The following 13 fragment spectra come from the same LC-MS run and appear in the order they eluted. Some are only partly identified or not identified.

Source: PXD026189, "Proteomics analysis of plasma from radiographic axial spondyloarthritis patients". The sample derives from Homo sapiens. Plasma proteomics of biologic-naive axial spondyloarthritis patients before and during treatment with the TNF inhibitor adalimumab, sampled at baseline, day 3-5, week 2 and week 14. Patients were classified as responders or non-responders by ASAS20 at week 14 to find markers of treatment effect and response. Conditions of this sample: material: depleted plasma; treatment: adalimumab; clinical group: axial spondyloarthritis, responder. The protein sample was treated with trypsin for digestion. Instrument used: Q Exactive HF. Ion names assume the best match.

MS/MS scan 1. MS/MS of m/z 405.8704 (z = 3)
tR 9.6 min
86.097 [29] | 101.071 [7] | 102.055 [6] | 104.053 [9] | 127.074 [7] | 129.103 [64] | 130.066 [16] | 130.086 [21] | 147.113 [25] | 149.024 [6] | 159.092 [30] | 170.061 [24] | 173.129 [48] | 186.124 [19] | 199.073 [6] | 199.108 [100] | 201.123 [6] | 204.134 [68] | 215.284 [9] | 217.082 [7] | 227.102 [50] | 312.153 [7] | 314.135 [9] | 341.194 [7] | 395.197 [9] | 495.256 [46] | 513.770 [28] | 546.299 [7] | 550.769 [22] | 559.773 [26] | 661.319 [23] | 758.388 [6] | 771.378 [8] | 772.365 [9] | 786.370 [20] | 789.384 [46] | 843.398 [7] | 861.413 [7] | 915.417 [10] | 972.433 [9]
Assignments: 147.113 = y1, 204.134 = y2, 546.299 = y5, 661.319 = y6, 789.384 = y7, 395.197 = y7^2, 495.256 = y9^2, 559.773 = y10^2, 227.102 = b2, 314.135 = b3, 129.103 = y1-18, 130.086 = y1-17, 186.124 = y2-18, 771.378 = y7-18, 772.365 = y7-17, 550.769 = y10-18^2, 199.108 = a2, 173.129 = internal-SL-28, 199.073 = internal-ES-18, 201.123 = internal-SL, 217.082 = internal-ES, 86.097 = imm. L/I, 101.071 = imm. Q, 102.055 = imm. E
Candidate peptides: {"PESLQDRGEGK": "99%"}
Error: +0.2 ppm; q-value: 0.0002; Peptide ends: one end was not made by the enzyme

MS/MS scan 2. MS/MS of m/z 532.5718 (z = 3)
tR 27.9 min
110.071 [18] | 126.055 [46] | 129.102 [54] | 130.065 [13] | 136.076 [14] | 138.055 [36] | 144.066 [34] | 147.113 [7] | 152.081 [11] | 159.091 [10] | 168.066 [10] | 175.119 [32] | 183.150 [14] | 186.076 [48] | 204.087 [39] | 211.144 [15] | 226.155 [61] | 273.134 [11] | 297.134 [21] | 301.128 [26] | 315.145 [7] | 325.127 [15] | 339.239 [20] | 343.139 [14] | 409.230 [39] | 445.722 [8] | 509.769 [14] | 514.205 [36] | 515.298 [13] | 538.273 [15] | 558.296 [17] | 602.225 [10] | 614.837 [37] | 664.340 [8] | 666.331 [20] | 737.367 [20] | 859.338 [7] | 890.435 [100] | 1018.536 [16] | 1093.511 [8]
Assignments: 175.119 = y1, 409.230 = y3, 538.273 = y4, 666.331 = y5, 737.367 = y6, 602.225 = b5, 859.338 = b7, 110.071 = imm. H, 159.091 = imm. W
Candidate peptides: {"TPC[Carbamidomethyl]QDWAAQEPHR": "99%"}
Error: -0.7 ppm; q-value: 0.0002; Peptide ends: one end was not made by the enzyme

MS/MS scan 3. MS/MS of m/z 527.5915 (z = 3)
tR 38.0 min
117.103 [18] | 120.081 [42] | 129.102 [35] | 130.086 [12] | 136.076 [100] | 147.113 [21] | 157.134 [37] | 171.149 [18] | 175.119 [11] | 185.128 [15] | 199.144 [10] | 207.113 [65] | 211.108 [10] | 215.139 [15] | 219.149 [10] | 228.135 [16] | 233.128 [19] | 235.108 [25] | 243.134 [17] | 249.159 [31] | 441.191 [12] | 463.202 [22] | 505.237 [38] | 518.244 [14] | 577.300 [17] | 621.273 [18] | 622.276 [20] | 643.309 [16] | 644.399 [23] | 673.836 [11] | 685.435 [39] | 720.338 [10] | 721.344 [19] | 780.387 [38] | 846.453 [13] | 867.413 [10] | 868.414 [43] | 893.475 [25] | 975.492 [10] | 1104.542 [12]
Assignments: -
Candidate peptides: unknown

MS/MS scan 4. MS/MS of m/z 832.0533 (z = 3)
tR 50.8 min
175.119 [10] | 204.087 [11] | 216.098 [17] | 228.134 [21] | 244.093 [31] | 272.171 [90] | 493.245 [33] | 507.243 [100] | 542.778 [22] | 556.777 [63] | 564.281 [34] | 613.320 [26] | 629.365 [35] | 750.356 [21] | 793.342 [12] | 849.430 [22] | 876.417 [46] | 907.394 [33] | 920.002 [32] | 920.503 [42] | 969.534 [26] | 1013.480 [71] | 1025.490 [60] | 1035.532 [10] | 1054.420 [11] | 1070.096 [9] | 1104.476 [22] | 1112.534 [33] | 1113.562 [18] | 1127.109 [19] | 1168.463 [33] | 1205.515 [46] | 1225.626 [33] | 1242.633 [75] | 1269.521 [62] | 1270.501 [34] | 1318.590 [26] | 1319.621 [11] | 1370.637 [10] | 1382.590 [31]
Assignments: 175.119 = y1, 272.171 = y2, 564.281 = y4, 793.342 = y6, 907.394 = y7, 1054.420 = y8, 1168.463 = y9, 1269.521 = y10, 1382.590 = y11, 244.093 = b2, 876.417 = b7, 1013.480 = b8, 507.243 = b8^2, 1112.534 = b9, 556.777 = b9^2, 1225.626 = b10, 613.320 = b10^2, 1104.476 = y9-64, 1205.515 = y10-64, 216.098 = a2
Candidate peptides: {"DQTIRFDHVITNM[Oxidation]NNN[Deamidated]YEPR": "70%", "DQTIRFDHVITNM[Oxidation]NN[Deamidated]NYEPR": "20%"}

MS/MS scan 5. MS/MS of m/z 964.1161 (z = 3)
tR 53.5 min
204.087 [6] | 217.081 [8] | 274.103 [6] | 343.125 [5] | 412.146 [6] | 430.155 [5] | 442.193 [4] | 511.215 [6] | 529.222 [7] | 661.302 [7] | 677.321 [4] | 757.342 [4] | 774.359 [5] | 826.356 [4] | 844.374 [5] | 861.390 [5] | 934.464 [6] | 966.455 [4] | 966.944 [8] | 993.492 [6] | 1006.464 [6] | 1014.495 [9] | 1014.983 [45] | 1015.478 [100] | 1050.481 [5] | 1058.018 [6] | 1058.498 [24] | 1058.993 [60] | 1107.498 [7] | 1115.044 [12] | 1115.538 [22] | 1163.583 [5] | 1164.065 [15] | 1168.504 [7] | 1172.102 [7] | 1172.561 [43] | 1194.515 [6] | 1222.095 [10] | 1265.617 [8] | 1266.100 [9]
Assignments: 993.492 = y8, 966.944 = y16^2, 1015.478 = y17^2, 1058.993 = y18^2, 1115.538 = y19^2, 1172.561 = y20^2, 1222.095 = y21^2, 1265.617 = y22^2, 217.081 = b2, 274.103 = b3, 774.359 = b8, 861.390 = b9, 1006.464 = y17-18^2, 1050.481 = y18-17^2, 343.125 = b4-18, 430.155 = b5-18, 529.222 = b6-18, 757.342 = b8-17, 844.374 = b9-17
Candidate peptides: {"SEGSSVNLSPPLEQ[Deamidated]C[Carbamidomethyl]VPDRGQ[Deamidated]QYQGR": "20%", "SEGSSVNLSPPLEQ[Deamidated]C[Carbamidomethyl]VPDRGQQYQ[Deamidated]GR": "20%", "SEGSSVNLSPPLEQ[Deamidated]C[Carbamidomethyl]VPDRGQQ[Deamidated]YQGR": "20%"}

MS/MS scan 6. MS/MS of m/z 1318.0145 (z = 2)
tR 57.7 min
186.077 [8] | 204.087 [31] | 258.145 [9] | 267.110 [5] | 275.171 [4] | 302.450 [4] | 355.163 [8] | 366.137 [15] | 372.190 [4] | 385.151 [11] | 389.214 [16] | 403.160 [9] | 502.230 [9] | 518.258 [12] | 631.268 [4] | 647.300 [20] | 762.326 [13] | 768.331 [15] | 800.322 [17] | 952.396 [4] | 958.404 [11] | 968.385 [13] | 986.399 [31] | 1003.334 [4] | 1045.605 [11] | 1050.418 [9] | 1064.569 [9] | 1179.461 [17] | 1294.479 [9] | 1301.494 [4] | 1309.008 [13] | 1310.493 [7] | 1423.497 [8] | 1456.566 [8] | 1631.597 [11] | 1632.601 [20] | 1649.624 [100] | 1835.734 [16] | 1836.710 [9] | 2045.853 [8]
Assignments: 275.171 = y2, 389.214 = y3, 518.258 = y4, 647.300 = y5, 762.326 = y6, 1050.418 = y8, 1179.461 = y9, 1294.479 = y10, 1649.624 = y13, 403.160 = b3, 502.230 = b4, 631.268 = b5, 768.331 = b6, 986.399 = b7, 1456.566 = b11, 258.145 = y2-17, 372.190 = y3-17, 1632.601 = y13-17, 385.151 = b3-18, 968.385 = b7-18, 958.404 = a7, 1309.008 = precursor-18^2, 267.110 = internal-EH
Candidate peptides: {"DTWVEHW[Dioxidation]PEEDEC[Carbamidomethyl]QDEENQK": "90%"}
Error: +2.1 ppm; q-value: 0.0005

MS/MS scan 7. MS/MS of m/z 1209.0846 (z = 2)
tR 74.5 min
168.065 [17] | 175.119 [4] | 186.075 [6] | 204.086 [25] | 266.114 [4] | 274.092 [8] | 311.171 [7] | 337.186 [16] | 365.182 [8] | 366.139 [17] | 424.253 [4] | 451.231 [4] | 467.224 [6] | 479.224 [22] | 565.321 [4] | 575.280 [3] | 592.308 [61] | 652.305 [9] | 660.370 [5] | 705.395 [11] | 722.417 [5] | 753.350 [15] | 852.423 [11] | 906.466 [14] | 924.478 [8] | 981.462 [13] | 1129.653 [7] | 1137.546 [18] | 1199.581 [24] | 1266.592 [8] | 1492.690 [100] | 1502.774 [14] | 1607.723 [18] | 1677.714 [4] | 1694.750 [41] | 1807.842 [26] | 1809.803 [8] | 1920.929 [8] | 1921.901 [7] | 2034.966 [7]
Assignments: 175.119 = y1, 467.224 = y3, 652.305 = y5, 753.350 = y6, 852.423 = y7, 981.462 = y8, 1137.546 = y10, 1266.592 = y11, 1492.690 = y13, 1607.723 = y14, 1694.750 = y15, 1807.842 = y16, 1920.929 = y17, 2034.966 = y18, 722.417 = b7, 924.478 = b9, 1677.714 = y15-17, 266.114 = b3-17, 365.182 = b4-17, 479.224 = b5-17, 592.308 = b6-17, 705.395 = b7-17, 906.466 = b9-18, 1199.581 = precursor-18^2, 311.171 = internal-PVN, 424.253 = internal-PVNL
Candidate peptides: {"QGPVNLLSDPEQ[Deamidated]GVEVTGQYER with an M+1 precursor": "90%"}

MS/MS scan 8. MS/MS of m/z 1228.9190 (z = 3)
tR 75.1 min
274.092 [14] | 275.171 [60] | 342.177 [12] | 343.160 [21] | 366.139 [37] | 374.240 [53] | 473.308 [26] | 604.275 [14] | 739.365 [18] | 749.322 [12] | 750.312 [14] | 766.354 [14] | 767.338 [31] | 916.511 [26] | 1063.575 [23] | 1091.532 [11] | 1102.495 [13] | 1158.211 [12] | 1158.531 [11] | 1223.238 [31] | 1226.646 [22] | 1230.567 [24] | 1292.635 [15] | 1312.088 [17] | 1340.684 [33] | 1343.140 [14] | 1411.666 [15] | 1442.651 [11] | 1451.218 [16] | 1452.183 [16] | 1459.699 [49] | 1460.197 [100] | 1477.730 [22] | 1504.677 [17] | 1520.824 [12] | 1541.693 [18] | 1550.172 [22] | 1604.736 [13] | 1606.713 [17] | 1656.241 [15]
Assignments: 275.171 = y3, 374.240 = y4, 473.308 = y5, 916.511 = y10, 1063.575 = y11, 1226.646 = y12, 1340.684 = y13, 1477.730 = y14, 739.365 = y14^2, 1459.699 = y27^2, 342.177 = b3, 604.275 = b5, 767.338 = b6, 1102.495 = b9, 1504.677 = b13, 1550.172 = b27^2, 1606.713 = b28^2, 1656.241 = b29^2, 1451.218 = y27-17^2, 749.322 = b6-18, 750.312 = b6-17, 1541.693 = b27-17^2, 1223.238 = precursor-17^3, 1460.197 = y27^2 13C
Candidate peptides: {"NVQFN[Deamidated]YPHTSVTDVTQNNFHNYFGGSEIVVAGK": "20%", "NVQFNYPHTSVTDVTQ[Deamidated]NNFHNYFGGSEIVVAGK": "15%", "N[Deamidated]VQFNYPHTSVTDVTQNNFHNYFGGSEIVVAGK": "15%", "NVQFNYPHTSVTDVTQN[Deamidated]NFHNYFGGSEIVVAGK": "15%"}

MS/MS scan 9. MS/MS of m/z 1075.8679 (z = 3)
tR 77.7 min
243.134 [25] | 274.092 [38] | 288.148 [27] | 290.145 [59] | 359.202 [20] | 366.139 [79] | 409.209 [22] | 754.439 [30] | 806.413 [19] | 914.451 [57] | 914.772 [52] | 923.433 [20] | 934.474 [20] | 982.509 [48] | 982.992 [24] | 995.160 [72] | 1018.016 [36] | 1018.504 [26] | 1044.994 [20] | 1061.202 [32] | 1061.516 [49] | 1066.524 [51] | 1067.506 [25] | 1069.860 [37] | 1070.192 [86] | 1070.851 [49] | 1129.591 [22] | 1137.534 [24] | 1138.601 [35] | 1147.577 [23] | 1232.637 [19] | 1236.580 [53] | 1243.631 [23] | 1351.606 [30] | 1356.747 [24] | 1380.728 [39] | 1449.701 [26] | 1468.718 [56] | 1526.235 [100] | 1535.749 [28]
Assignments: 290.145 = y2, 288.148 = y4^2, 409.209 = y6^2, 923.433 = y15^2, 1137.534 = y19^2, 1236.580 = y21^2, 995.160 = y25^3, 243.134 = b2, 754.439 = b6, 1138.601 = b10, 1380.728 = b12, 1468.718 = b25^2, 1526.235 = b26^2, 1351.606 = y11-17, 1449.701 = y12-18, 1069.860 = precursor-18^3, 1070.192 = precursor-17^3
Candidate peptides: {"LELELRPTGEIEQYSVSATYELQ[Deamidated]REDR": "85%"}
Error: -0.6 ppm; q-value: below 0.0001

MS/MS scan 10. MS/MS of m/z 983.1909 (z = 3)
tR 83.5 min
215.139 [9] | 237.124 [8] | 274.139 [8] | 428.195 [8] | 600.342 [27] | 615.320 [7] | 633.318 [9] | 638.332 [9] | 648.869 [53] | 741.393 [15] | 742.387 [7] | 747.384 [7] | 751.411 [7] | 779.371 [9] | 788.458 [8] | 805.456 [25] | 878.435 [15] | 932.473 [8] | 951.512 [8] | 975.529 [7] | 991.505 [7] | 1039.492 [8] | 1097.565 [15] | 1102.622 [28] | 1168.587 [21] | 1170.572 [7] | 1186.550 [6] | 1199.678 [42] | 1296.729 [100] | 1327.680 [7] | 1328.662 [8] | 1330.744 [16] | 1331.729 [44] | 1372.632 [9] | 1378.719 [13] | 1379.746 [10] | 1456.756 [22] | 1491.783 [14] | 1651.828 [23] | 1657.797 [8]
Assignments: 805.456 = y7, 1102.622 = y10, 1199.678 = y11, 600.342 = y11^2, 1296.729 = y12, 648.869 = y12^2, 1456.756 = y13, 741.393 = b6, 1168.587 = b10, 633.318 = b11^2, 1378.719 = b12, 1651.828 = b14, 215.139 = internal-TL, 428.195 = internal-PVC[Carbamidomethyl]A, 638.332 = internal-PVC[Carbamidomethyl]API
Candidate peptides: {"KWSPELPVC[Carbamidomethyl]APIIC[Carbamidomethyl]PPPSIPTFATLR": "90%"}
Error: +0.3 ppm; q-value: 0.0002; Peptide ends: one end was not made by the enzyme

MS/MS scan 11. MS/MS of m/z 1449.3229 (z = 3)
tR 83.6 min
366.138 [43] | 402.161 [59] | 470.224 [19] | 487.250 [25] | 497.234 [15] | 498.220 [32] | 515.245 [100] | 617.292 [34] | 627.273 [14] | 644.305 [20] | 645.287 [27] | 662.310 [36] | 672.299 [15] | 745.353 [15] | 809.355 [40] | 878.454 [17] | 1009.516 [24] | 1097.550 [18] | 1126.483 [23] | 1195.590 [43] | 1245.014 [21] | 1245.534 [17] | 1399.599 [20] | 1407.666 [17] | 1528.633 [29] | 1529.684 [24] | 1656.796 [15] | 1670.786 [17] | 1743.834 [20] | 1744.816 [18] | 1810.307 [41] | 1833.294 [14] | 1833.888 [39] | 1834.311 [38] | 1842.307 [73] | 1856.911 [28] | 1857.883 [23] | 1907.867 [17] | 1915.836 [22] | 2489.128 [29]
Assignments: 672.299 = y6, 809.355 = y7, 1126.483 = y10, 1399.599 = y12, 1528.633 = y13, 1245.014 = y22^2, 1842.307 = y32^2, 1915.836 = y33^2, 402.161 = b4, 515.245 = b5, 662.310 = b6, 1856.911 = b16, 1833.294 = y32-18^2, 497.234 = b5-18, 498.220 = b5-17, 644.305 = b6-18, 645.287 = b6-17, 487.250 = a5
Candidate peptides: {"DTANLFPQTSLTLHMWPDTEGTFNVEC[Carbamidomethyl]LTTDHYTGGM[Oxidation]K with an M+1 precursor": "60%"}

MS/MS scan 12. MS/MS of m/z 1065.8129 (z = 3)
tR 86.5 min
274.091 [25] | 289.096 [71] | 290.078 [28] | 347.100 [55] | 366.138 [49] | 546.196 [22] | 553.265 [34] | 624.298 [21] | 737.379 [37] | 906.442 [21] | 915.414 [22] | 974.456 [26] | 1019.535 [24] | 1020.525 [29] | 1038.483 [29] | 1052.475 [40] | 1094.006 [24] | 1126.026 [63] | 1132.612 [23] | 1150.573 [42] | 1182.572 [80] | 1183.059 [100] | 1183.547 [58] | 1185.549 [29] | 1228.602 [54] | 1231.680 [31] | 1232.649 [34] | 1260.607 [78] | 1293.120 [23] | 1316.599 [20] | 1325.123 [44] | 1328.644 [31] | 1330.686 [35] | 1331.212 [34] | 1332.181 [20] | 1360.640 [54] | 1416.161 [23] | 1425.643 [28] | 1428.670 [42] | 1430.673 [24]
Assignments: 553.265 = y5, 624.298 = y6, 737.379 = y7, 1038.483 = y9, 1185.549 = y10, 1052.475 = y17^2, 1126.026 = y18^2, 1182.572 = y19^2, 1260.607 = y21^2, 1325.123 = y22^2, 1360.640 = y23^2, 347.100 = b3, 546.196 = b5, 1228.602 = y21-64^2, 1293.120 = y22-64^2, 1316.599 = y22-17^2, 1328.644 = y23-64^2, 1416.161 = y24-17^2, 289.096 = internal-C[Carbamidomethyl]Q, 290.078 = internal-EC[Carbamidomethyl]
Candidate peptides: {"GEC[Carbamidomethyl]QAEGVLFFQGDREWFWDLATGTM[Oxidation]K with an M+1 precursor": "90%"}

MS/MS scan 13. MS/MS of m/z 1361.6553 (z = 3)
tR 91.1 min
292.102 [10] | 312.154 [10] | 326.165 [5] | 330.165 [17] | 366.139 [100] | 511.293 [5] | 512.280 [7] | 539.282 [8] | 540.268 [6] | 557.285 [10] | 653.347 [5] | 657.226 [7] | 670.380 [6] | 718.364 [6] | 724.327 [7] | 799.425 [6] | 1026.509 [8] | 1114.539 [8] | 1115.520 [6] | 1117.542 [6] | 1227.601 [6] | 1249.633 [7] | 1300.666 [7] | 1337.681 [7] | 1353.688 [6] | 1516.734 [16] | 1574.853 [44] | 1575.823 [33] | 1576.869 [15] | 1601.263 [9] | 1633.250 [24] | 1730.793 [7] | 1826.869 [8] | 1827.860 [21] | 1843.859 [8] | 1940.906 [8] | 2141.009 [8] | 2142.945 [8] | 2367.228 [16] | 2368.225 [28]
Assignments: 512.280 = y4, 1114.539 = y9, 1227.601 = y10, 1730.793 = y14, 1827.860 = y15, 2141.009 = y18, 1633.250 = y28^2, 330.165 = b3, 557.285 = b5, 670.380 = b6, 1601.263 = y28-64^2, 312.154 = b3-18, 539.282 = b5-18, 540.268 = b5-17, 653.347 = b6-17, 799.425 = b7-18
Candidate peptides: {"IDTINLFPATLFDAYM[Oxidation]VAQNPGEWMLSC[Carbamidomethyl]QNLN[Deamidated]HLK with an M+1 precursor": "90%"}